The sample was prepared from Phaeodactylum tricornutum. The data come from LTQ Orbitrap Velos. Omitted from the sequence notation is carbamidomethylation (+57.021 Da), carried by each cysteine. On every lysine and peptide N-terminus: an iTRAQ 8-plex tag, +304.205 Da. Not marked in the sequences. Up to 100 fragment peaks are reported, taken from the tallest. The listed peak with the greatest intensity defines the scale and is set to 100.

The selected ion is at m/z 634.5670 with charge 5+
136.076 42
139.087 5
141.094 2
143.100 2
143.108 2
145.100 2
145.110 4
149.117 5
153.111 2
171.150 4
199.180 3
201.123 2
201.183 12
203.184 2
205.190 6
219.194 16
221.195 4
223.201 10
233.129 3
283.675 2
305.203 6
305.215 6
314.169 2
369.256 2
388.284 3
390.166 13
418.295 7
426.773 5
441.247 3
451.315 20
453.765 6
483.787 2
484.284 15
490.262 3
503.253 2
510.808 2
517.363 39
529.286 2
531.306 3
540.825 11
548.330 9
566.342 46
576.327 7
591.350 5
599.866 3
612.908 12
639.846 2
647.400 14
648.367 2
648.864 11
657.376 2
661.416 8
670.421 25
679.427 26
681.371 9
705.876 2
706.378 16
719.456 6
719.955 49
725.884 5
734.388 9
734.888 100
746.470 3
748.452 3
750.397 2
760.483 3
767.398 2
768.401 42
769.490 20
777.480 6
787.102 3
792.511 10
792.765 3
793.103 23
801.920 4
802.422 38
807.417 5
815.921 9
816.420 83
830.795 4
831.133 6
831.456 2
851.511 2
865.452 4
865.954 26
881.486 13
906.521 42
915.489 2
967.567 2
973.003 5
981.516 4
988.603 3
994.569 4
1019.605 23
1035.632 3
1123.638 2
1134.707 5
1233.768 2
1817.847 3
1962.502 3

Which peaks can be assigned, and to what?
* 451.315 = y1 +K
* 566.342 = y2 +D
* 283.675 = y2++
* 679.427 = y3 +L
* 792.511 = y4 +I
* 612.908 = y5++ +K
* 670.421 = y6++ +D
* 719.955 = y7++ +V
* 769.490 = y8++ +V
* 441.247 = y14^5
* 369.256 = b1++ +K
* 426.773 = b2++ +D
* 967.567 = b3 +D
* 484.284 = b3++
* 540.825 = b4++ +L
* 591.350 = b5++ +T
* 648.864 = b6++ +D
* 706.378 = b7++ +D
* 734.888 = b8++ +G
* 816.420 = b9++ +Y
* 865.954 = b10++ +V
* 915.489 = b11++ +V
* 973.003 = b12++ +D
* 793.103 = b13+++ +K
* 830.795 = b14+++ +I
* 548.330 = y2-H2O
* 661.416 = y3-H2O
* 760.483 = y8-H2O++
* 725.884 = b8-H2O++
* 807.417 = b9-H2O++
* 314.169 = int. VVD
* 647.400 = int. VDK
* 746.470 = int. VVDK
* 136.076 = imm Y
* 305.215 = intact tag
* 831.133 = b14+++ iso1
* 831.456 = b14+++ iso2

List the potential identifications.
{"KDDLTDDGYVVDKILDK": 0.99}